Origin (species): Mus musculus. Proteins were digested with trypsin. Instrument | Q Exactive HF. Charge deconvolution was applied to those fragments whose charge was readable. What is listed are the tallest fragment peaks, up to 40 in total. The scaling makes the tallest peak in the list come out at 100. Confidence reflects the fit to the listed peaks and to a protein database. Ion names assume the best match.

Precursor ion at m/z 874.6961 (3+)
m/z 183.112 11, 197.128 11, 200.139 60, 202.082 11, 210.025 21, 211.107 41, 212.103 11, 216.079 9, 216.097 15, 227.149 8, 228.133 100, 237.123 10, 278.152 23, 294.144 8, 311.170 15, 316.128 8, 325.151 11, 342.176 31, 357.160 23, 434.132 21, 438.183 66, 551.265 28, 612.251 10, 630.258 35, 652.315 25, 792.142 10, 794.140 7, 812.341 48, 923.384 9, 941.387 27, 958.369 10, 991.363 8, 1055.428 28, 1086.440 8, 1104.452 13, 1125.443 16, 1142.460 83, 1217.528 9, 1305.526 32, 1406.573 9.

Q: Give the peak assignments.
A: y2 +MK (278.152), y3 +C[+57.0215] (438.183), y4 +L (551.265), y5 +T (652.315), y6 +C[+57.0215] (812.341), y7 +E (941.387), y8 +N (1055.428), y9 +S (1142.460), y10 +Y (1305.526), y11 +T (1406.573), b2 +NL (228.133), b3 +N (342.176), y7-H2O (923.384), y9-NH3 (1125.443), b2-NH3 (211.107), b3-NH3 (325.151), a2 (200.139), int(PV) (197.128), int(SN) (202.082), int(NP) (212.103), int(NT) (216.097), int(NPV) (311.170), int(PVC[+57.0215]) (357.160), int(C[+57.0215]GTD) (434.132), int(PVC[+57.0215]GTD) (630.258)

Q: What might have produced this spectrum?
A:
1) NLNPVC[+57.0215]GTDMNTYSNEC[+57.0215]TLC[+57.0215]MK (prob. 99%)

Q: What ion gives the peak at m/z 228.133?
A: Ion: b2. m/z: 228.133. Corresponds to the first 2 residues (NL), charge 1+.